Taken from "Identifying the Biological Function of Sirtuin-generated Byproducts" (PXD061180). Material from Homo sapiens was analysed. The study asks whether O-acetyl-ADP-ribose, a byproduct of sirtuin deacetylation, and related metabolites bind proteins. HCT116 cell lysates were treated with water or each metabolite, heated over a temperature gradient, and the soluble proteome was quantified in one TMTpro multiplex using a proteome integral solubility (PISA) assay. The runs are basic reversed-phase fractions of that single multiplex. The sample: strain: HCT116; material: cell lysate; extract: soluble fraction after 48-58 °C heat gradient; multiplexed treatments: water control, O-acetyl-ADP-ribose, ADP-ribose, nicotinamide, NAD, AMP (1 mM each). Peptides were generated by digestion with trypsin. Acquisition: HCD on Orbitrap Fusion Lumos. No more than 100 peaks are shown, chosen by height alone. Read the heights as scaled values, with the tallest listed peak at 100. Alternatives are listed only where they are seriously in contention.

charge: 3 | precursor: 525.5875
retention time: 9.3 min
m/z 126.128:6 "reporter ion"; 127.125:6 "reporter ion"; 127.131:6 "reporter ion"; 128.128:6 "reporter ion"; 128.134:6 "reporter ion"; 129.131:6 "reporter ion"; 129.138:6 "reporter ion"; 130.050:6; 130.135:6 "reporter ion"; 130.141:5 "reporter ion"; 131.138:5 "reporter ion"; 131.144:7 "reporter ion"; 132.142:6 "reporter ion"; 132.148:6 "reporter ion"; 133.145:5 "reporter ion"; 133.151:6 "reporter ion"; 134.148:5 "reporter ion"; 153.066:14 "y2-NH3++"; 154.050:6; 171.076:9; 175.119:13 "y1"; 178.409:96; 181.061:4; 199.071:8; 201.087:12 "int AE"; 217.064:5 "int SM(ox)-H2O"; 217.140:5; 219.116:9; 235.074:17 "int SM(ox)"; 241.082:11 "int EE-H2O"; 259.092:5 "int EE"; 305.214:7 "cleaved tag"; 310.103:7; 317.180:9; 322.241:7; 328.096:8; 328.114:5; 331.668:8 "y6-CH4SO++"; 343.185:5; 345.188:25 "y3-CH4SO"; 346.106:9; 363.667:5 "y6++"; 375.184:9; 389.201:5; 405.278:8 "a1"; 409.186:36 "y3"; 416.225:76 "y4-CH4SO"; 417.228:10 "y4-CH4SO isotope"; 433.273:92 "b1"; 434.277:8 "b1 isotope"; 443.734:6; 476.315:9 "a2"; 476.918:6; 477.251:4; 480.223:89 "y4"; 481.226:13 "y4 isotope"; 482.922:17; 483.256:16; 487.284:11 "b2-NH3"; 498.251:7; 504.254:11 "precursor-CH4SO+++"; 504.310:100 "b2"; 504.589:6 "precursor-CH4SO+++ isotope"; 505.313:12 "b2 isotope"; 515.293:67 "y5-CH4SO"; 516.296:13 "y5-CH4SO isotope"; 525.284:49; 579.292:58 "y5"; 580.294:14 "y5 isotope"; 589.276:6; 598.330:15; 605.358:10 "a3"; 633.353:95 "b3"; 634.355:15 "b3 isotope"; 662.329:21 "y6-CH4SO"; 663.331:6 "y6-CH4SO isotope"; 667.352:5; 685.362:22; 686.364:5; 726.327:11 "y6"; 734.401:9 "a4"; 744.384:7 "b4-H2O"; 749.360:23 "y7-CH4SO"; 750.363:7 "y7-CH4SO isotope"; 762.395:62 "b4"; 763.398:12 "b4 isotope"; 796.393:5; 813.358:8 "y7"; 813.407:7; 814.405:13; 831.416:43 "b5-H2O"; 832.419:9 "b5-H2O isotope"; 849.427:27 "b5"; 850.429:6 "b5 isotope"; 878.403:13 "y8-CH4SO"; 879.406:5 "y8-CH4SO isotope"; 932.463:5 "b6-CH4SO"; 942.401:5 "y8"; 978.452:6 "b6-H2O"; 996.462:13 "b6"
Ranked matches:
1. (tmtpro)-QAEESM(ox)VASM(ox)R: high
Error: +0.4 ppm
Explained intensity: 77%
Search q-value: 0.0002
From protein: ADP-ribosylation factor GTPase-activating protein 2 (ARFGAP2, Q8N6H7)
Observed mass: 1573.741 Da
Stretches of unproven order: S9-M10